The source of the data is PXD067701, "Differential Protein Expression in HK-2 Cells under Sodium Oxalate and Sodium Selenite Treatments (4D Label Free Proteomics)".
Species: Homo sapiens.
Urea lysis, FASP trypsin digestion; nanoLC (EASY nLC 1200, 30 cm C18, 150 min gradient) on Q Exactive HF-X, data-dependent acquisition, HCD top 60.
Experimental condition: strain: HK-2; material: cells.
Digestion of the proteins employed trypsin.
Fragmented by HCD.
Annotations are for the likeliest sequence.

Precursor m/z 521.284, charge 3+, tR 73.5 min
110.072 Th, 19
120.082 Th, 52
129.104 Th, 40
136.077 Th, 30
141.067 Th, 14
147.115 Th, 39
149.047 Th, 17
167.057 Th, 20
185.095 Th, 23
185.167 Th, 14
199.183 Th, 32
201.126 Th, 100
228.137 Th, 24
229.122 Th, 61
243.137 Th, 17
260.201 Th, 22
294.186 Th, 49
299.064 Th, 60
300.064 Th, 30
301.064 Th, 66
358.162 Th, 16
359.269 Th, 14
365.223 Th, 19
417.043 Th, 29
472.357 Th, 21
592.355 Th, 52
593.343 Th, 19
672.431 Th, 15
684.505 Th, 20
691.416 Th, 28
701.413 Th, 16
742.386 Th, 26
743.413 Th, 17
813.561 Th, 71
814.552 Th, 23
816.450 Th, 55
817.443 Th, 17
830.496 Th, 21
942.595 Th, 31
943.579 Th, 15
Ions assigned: y1 (147.115); y2 (294.186); y3 (365.223); y6 (592.355); y1-18 (129.104); imm F (120.082)
Proposed sequence: GGALEDSQLVAGVAFK (highly likely, 90%)
Modifications: none | Elemental formula: C69H112N18O23 | Monoisotopic mass: 1560.8148 Da | Share of listed intensity explained: 20% | Bond coverage: 4 of 15 | Organism: Homo sapiens | Neutral mass: 1560.830 Da | Specificity: one end was not made by the enzyme